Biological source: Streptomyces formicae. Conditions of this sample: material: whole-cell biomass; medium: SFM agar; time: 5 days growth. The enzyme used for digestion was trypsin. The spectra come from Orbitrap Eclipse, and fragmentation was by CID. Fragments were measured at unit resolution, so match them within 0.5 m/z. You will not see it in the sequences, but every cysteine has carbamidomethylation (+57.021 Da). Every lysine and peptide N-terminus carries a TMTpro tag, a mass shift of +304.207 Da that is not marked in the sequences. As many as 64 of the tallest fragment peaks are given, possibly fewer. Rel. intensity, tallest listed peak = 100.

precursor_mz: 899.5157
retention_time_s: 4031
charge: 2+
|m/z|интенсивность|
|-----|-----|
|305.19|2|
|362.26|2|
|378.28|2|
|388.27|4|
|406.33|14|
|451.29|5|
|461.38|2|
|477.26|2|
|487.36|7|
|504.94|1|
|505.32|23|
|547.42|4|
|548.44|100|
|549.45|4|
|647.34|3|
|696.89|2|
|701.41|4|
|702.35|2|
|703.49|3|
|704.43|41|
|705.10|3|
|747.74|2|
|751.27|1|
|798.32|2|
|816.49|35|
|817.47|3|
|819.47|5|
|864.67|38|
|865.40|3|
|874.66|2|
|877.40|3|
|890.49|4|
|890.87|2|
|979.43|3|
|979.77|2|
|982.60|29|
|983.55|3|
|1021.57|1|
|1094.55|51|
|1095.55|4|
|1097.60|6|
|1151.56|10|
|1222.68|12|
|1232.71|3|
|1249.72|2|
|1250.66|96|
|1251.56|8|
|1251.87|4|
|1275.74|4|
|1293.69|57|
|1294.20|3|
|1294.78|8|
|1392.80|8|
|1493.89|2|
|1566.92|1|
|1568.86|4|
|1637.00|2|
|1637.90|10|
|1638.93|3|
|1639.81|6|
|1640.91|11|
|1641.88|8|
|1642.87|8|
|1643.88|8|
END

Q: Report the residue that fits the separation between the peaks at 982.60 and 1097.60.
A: The gap is 115.00, which matches aspartate (D), residue mass 115.03.

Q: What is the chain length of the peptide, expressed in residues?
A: Number of residues: 11.

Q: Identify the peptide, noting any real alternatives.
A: TVPVDYDGVPK
Probability correct: 99%

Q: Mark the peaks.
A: [(378.28, "a1"), (406.33, "b1"), (451.29, "y1"), (477.26, "a2"), (487.36, "b2-H2O"), (505.32, "b2"), (548.44, "y2"), (701.41, "b4"), (702.35, "b4 M+1"), (704.43, "y4"), (816.49, "b5"), (817.47, "b5 M+1"), (819.47, "y5"), (890.49, "p-H2O 2+"), (979.43, "b6"), (982.60, "y6"), (983.55, "y6 M+1"), (1094.55, "b7"), (1095.55, "b7 M+1"), (1097.60, "y7"), (1151.56, "b8"), (1222.68, "a9"), (1232.71, "b9-H2O"), (1250.66, "b9"), (1251.56, "b9 M+1"), (1275.74, "y9-H2O"), (1293.69, "y9"), (1392.80, "y10")]